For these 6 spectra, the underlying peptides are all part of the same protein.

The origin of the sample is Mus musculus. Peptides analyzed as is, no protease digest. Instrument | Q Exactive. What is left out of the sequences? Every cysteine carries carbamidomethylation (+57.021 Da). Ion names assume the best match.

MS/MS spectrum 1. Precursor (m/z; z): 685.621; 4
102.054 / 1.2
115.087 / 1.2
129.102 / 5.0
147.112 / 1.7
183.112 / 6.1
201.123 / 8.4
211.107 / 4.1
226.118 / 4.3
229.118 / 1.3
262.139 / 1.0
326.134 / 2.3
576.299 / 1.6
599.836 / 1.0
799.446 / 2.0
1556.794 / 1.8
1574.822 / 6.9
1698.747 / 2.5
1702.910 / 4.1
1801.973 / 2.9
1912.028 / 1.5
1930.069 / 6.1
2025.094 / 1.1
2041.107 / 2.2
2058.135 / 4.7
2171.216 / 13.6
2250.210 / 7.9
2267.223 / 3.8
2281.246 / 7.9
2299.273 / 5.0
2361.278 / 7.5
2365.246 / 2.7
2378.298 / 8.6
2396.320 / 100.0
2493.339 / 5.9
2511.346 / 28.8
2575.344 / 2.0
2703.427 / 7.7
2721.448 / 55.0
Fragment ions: 102.054: a1 | 129.102: y1-H2O | 147.112: y1 | 201.123: a2 | 211.107: b2-H2O | 226.118: int PQ | 229.118: b2 | 262.139: y2 | 326.134: b3-H2O | 576.299: y5 | 599.836: y20++++ | 799.446: y20+++ | 1556.794: y13-H2O | 1574.822: y13 | 1702.910: y14 | 1801.973: y15 | 1930.069: y16 | 2041.107: y17-NH3 | 2058.135: y17 | 2171.216: y18 | 2281.246: y19-H2O | 2299.273: y19 | 2378.298: y20-H2O | 2396.320: y20 | 2493.339: y21-H2O | 2511.346: y21 | 2575.344: b22-H2O
First choice: EVDPQIQKVKSQEREQIKSLNDK
Match confidence: 0.99

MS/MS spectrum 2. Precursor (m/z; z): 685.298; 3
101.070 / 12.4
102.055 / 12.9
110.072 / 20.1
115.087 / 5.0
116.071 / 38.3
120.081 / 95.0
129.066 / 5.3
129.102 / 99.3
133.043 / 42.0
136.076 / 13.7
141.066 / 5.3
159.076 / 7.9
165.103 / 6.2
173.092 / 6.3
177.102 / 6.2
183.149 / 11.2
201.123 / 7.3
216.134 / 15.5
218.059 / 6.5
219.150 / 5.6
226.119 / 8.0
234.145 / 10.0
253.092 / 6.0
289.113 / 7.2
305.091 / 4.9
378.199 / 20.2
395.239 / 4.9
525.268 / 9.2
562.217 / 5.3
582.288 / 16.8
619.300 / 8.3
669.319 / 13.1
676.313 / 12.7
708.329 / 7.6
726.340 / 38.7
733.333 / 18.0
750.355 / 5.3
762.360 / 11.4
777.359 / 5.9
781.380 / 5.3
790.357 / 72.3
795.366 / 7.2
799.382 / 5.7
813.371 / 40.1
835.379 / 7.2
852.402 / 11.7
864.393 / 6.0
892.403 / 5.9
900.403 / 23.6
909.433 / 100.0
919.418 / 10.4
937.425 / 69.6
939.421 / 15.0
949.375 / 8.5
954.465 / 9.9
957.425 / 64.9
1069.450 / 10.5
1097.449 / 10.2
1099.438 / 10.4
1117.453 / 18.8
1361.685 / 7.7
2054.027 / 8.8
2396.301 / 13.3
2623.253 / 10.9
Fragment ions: 120.081: immonium F | 133.043: immonium C(cam) | 216.134: y2-H2O | 218.059: int CG | 234.145: y2 | 289.113: int GSSG | 305.091: int CGS | 378.199: y4 | 525.268: y5 | 582.288: y6 | 669.319: y7 | 676.313: b8 | 708.329: y8-H2O | 726.340: y8 | 733.333: b9 | 762.360: a10 | 790.357: b10 | 795.366: y9-H2O | 813.371: y9 | 900.403: y10 | 909.433: a11 | 919.418: b11-H2O | 937.425: b11 | 939.421: y11-H2O | 957.425: y11 | 1097.449: b12 | 1099.438: y12-H2O | 1117.453: y12
First choice: GGGGRFSGGGFCGSSGSGFGSKS
Match confidence: 0.99

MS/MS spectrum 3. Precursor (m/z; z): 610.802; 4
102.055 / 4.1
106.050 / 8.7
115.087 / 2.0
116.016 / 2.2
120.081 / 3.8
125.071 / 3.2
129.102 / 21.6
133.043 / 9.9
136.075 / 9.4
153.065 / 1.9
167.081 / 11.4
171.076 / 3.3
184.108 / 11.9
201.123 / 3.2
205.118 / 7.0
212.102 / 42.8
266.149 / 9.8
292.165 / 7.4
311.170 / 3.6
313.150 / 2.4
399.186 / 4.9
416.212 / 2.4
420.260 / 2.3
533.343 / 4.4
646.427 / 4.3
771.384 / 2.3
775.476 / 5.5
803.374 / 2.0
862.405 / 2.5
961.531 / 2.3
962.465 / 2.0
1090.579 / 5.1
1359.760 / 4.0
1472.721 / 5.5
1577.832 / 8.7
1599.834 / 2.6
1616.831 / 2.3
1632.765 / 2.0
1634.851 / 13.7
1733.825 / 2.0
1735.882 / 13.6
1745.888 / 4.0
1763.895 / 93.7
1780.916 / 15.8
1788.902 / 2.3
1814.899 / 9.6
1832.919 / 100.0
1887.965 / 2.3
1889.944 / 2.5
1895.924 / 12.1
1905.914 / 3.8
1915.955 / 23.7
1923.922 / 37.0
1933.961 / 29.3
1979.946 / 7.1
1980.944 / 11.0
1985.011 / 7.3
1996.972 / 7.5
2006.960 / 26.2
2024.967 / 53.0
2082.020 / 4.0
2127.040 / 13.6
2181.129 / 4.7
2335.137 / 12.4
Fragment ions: 102.055: immonium E | 106.050: y1 | 133.043: immonium C(cam) | 136.075: immonium Y | 184.108: int PN-CO | 205.118: y2 | 212.102: int PN | 292.165: b2 | 311.170: int PNV | 313.150: int TPN | 399.186: y4-NH3 | 416.212: y4 | 420.260: b3 | 533.343: b4 | 646.427: b5 | 775.476: b6 | 961.531: b8 | 962.465: b16++ | 1090.579: b9 | 1359.760: b11 | 1577.832: b13 | 1616.831: b14-H2O | 1634.851: b14 | 1745.888: b15-H2O | 1763.895: b15 | 1895.924: a16 | 1905.914: b16-H2O | 1923.922: b16 | 1996.972: a17 | 2006.960: b17-H2O | 2024.967: b17 | 2335.137: b20
First choice: YKKLLEGEEIRMSGECTPNVS
Match confidence: 0.99

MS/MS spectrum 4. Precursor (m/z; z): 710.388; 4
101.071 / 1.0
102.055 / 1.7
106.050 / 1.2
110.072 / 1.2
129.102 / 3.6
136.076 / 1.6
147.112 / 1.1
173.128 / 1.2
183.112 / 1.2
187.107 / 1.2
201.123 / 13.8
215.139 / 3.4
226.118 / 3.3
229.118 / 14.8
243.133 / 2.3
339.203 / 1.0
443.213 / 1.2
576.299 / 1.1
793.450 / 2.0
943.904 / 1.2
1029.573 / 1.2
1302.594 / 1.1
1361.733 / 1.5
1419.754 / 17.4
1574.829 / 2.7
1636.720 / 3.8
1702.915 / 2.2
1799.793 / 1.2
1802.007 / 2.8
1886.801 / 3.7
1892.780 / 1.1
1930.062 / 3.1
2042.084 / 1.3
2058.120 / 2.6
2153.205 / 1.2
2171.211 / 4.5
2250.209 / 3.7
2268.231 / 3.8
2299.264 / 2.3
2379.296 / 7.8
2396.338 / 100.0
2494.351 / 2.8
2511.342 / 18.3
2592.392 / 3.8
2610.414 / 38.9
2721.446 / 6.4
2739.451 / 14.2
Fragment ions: 101.071: immonium Q | 102.055: immonium E | 129.102: y1-H2O | 147.112: y1 | 201.123: a2 | 226.118: int PQ | 229.118: b2 | 339.203: int PQI | 443.213: b4 | 576.299: y5 | 1029.573: y17++ | 1361.733: y23-NH3++ | 1574.829: y13 | 1702.915: y14 | 1930.062: y16 | 2058.120: y17 | 2153.205: y18-H2O | 2171.211: y18 | 2299.264: y19 | 2379.296: y20-NH3 | 2396.338: y20 | 2494.351: y21-NH3 | 2511.342: y21 | 2592.392: y22-H2O | 2610.414: y22 | 2721.446: y23-H2O | 2739.451: y23
First choice: VEVDPQIQKVKSQEREQIKSLNDK
Match confidence: 0.99

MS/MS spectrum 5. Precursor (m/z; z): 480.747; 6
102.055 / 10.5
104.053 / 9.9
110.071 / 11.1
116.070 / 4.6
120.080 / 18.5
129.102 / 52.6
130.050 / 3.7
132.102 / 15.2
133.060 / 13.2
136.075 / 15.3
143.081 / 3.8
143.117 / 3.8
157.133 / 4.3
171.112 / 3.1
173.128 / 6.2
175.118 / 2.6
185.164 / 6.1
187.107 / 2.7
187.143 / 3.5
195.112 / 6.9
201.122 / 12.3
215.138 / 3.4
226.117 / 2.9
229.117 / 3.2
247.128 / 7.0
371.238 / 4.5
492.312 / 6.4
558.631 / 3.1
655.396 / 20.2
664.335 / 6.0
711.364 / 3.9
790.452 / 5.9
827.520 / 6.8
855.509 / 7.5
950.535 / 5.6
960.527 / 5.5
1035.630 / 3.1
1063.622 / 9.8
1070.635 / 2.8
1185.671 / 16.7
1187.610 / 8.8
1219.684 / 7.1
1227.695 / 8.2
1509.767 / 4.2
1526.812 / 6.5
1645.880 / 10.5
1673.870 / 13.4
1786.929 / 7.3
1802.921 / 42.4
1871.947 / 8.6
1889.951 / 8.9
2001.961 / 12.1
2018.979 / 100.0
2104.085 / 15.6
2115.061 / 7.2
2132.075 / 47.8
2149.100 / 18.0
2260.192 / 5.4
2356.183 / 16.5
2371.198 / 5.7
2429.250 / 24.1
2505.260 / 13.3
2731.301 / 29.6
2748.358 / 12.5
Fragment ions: 102.055: immonium E | 104.053: immonium M | 132.102: y1 | 173.128: int SL-CO | 201.122: int SL | 229.117: y2-H2O | 247.128: y2 | 492.312: b8++ | 655.396: b5 | 711.364: b18+++ | 827.520: a7 | 855.509: b7 | 1070.635: b9 | 1185.671: b10 | 1187.610: b20++ | 1802.921: b15 | 1871.947: b16-H2O | 1889.951: b16 | 2001.961: b17-NH3 | 2018.979: b17 | 2104.085: a18 | 2115.061: b18-NH3 | 2132.075: b18 | 2260.192: b19 | 2356.183: b20-H2O | 2505.260: b21 | 2731.301: b23-NH3 | 2748.358: b23
First choice: RRKVDSLKSDQSRMDSELKNMQDL
Match confidence: 0.99

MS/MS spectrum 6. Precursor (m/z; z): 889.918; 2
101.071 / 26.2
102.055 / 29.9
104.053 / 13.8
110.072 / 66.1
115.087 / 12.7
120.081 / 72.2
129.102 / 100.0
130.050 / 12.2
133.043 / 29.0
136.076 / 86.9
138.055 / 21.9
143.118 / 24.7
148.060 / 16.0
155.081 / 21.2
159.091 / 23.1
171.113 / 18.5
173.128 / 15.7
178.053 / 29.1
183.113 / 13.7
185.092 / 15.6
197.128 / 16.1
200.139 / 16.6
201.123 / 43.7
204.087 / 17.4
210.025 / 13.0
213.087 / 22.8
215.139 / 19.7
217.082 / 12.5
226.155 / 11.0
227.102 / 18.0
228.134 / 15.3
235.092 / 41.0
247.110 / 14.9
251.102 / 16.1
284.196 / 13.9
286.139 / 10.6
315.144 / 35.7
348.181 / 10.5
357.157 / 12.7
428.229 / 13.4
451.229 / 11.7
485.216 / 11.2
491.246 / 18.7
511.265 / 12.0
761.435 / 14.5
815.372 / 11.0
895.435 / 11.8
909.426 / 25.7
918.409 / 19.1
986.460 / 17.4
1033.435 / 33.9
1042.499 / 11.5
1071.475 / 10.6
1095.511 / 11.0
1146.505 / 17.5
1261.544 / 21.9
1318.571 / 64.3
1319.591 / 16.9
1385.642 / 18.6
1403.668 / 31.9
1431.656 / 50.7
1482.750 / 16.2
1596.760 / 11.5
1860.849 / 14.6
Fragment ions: 102.055: immonium E | 104.053: immonium M | 130.050: y1-H2O | 148.060: y1 | 217.082: y2-H2O | 235.092: y2 | 284.196: int GII | 286.139: int LDG | 348.181: y3 | 918.409: b8 | 1033.435: b9 | 1146.505: b10 | 1261.544: b11 | 1318.571: b12 | 1431.656: b13
First choice: SMDNNRSLDLDGIISE
Match confidence: 0.99

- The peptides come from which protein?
  Keratin, type II cytoskeletal 1 (Krt1, P04104).

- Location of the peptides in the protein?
  GGGGRFSGGGFCGSSGSGFGSKS (45-67), VEVDPQIQKVKSQEREQIKSLNDK (175-198), EVDPQIQKVKSQEREQIKSLNDK (176-198), RRKVDSLKSDQSRMDSELKNMQDL (247-270), SMDNNRSLDLDGIISE (346-361), YKKLLEGEEIRMSGECTPNVS (490-510).

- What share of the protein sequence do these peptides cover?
  Out of 637 residues, 108; that is 17%.